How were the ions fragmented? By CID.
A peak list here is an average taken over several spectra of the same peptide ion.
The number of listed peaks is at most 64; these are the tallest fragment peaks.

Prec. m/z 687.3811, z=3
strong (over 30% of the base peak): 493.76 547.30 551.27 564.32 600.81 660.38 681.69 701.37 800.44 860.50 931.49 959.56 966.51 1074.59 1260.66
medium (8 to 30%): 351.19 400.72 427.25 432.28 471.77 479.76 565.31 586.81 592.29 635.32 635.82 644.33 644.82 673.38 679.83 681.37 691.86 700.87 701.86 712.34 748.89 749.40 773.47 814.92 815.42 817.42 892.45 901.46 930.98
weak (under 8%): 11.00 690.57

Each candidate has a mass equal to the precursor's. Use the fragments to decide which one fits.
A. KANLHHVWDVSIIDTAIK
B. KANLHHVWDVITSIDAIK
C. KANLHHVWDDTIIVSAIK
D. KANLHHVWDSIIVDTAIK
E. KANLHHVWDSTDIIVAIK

A, namely KANLHHVWDVSIIDTAIK. Matching the b and y ions to the spectrum gives 24 for A, 17 for B, 15 for C, 18 for D and 15 for E.

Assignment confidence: firm
Assignments:
860.50: y8
551.27: b9^2
600.81: b10^2
660.38: y6
701.37: b6
681.69: precursor-NH3^3
564.32: b5
1074.59: y10
493.76: b8^2
966.51: y17^2
800.44: b7
931.49: y16^2 M+1
547.30: y5
1260.66: y11
959.56: y9
635.82: b11-H2O^2 M+1
644.82: b11^2 M+1
644.33: b11^2
773.47: y7
930.98: y16^2
691.86: b12-H2O^2
565.31: b5 M+1
635.32: b11-H2O^2
815.42: b14^2 M+1
400.72: b7^2
432.28: y4
427.25: b4
749.40: y13^2 M+1
351.19: b6^2
700.87: b12^2
471.77: y9-NH3^2
748.89: y13^2
817.42: y14^2
681.37: precursor-H2O^3
892.45: b16-NH3^2
592.29: b10-NH3^2
673.38: a6
814.92: b14^2